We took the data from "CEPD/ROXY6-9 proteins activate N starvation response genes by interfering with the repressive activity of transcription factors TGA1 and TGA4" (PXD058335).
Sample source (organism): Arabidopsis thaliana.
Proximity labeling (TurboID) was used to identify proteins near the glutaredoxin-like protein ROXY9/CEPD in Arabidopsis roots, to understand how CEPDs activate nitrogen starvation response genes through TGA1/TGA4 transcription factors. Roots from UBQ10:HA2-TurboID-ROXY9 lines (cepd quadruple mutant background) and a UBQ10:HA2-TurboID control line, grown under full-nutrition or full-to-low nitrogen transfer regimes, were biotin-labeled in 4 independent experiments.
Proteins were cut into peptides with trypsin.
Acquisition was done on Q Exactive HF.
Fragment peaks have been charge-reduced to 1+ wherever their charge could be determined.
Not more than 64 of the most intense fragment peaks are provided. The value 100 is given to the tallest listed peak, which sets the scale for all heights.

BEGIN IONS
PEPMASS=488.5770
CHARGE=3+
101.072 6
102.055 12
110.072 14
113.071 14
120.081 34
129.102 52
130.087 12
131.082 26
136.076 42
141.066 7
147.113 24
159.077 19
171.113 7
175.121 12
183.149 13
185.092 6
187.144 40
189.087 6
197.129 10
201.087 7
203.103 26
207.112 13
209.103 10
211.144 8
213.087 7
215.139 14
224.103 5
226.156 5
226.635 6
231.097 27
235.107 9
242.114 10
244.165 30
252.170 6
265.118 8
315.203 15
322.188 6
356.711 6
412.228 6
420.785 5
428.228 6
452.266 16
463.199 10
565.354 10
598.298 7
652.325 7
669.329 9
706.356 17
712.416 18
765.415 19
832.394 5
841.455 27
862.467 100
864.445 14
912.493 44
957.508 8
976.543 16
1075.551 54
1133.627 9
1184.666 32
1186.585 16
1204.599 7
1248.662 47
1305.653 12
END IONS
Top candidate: GTTEYAEFLHAPK
Chance of being right: 99%
Formula: C67H98N16O21
Theoretical neutral mass: 1462.7092 Da
Precursor mass error: -0.1 ppm
Intensity explained: 58%
Bonds covered: 11 of 12
Protein match: Phragmoplastin DRP1C (DRP1C, Q8LF21)
Neutral mass: 1462.709 Da
Peptide ends: one end was not made by the enzyme
Order not shown by the fragments: G1-T2
What each peak is:
Imm-E 102.055
Imm-H 110.072
Imm-F 120.081
y1-H2O 129.102
y1-NH3 130.087
a2 131.082
Imm-Y 136.076
b2-H2O 141.066
y1 147.113
b2 159.077
TT-H2O internal 185.092
AE internal 201.087
TT internal 203.103
YA-CO internal 207.112
HA internal 209.103
TE-H2O internal 213.087
y2-H2O 226.156
y4^2 226.635
TE internal 231.097
YA internal 235.107
b3-H2O 242.114
y2 244.165
y3 315.203
LHA internal 322.188
y6^2 356.711
y7-H2O^2 412.228
y4 452.266
y5 565.354
y6 712.416
y7 841.455
y8 912.493
y9 1075.551
y10-H2O 1186.585
y10 1204.599
y11 1305.653